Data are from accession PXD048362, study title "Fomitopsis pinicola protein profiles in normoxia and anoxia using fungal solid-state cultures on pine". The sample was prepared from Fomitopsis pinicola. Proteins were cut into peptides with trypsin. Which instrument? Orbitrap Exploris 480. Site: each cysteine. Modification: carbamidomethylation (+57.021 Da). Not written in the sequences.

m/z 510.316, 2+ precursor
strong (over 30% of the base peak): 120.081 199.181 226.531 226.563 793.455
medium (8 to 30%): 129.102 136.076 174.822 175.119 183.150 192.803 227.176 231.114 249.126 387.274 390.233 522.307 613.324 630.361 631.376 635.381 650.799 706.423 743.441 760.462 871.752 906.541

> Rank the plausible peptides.
  ILSALYLAR [99%]

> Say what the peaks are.
136.08 imm Y
175.12 y1
199.18 a2
227.18 b2
522.31 y4
635.38 y5
706.42 y6
793.46 y7
906.54 y8